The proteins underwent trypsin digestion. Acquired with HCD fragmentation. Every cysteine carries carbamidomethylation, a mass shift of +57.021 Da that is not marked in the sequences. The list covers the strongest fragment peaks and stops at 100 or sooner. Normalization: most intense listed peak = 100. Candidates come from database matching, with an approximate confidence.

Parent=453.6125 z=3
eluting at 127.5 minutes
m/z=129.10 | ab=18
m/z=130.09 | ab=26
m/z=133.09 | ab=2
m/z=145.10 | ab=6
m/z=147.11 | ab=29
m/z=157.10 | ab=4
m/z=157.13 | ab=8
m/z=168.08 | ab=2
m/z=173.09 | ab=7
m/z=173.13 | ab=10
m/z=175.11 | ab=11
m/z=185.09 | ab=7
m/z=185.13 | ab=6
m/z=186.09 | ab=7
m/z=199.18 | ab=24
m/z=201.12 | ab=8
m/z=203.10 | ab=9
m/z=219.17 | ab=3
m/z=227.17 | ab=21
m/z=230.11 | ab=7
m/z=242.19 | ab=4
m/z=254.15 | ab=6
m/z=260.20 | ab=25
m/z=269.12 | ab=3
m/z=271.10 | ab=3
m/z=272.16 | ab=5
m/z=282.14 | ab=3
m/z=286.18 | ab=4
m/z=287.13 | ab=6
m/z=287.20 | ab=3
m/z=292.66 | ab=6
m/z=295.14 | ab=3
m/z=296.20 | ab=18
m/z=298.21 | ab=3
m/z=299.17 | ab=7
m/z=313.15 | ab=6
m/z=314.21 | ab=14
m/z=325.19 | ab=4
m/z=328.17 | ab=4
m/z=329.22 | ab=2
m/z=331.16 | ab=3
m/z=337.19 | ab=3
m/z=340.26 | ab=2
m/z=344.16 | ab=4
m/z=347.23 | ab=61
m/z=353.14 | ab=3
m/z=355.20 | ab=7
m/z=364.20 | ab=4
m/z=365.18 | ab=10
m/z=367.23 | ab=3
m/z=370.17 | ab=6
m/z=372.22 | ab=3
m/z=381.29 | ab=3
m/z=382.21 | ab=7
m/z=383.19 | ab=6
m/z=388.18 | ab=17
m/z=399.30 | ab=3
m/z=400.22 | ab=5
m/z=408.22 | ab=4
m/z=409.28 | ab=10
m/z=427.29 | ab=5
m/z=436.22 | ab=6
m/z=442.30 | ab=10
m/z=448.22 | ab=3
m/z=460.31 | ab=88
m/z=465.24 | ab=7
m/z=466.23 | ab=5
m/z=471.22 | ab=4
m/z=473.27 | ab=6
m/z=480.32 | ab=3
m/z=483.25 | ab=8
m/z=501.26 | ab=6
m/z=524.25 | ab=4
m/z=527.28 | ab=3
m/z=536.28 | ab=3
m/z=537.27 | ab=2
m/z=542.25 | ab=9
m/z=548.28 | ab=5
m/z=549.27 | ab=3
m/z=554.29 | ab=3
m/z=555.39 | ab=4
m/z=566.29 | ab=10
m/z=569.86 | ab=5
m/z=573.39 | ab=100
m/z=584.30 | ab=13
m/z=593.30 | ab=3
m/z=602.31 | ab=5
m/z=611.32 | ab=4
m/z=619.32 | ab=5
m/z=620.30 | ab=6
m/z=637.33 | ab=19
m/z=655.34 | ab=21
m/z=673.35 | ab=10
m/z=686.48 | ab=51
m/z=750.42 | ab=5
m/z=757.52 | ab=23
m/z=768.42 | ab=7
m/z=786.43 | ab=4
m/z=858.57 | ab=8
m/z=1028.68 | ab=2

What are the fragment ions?
y1 (147.11), y2 (260.20), y3 (347.23), y4 (460.31), y5 (573.39), y5++ (287.20), y6 (686.48), y7 (757.52), y8 (858.57), b2 (203.10), b3 (331.16), b4 (388.18), b5 (501.26), b6 (602.31), b7 (673.35), b8 (786.43), y1-H2O (129.10), y1-NH3 (130.09), y2-H2O (242.19), y3-H2O (329.22), y4-H2O (442.30), y5-H2O (555.39), y11-H2O++ (569.86), b2-H2O (185.09), b3-H2O (313.15), b4-H2O (370.17), b5-H2O (483.25), b6-H2O (584.30), b7-H2O (655.34), b8-H2O (768.42), a2 (175.11), a5 (473.27), internal-TA-CO (145.10), internal-AL-CO (157.13), internal-TA (173.09), internal-LS-CO (173.13), internal-AL (185.13), internal-QG (186.09), internal-LL-CO (199.18), internal-LS (201.12), internal-LL (227.17), internal-TQ (230.11), internal-GLT-H2O (254.15), internal-TQG-H2O (269.12), internal-GLT (272.16), internal-LTA (286.18), internal-TQG (287.13), internal-LLS-H2O (296.20), internal-ALL (298.21), internal-QGL (299.17), internal-LLS (314.21), internal-LLL (340.26), internal-TQGL (400.22), internal-LLLS (427.29)

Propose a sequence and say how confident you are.
TTQGLTALLLSLK [very high]

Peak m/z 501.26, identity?
mz=501.26; ion=b5; description=the first 5 residues (TTQGL), charge 1+

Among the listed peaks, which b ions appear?
b2, b3, b4, b5, b6, b7 and b8.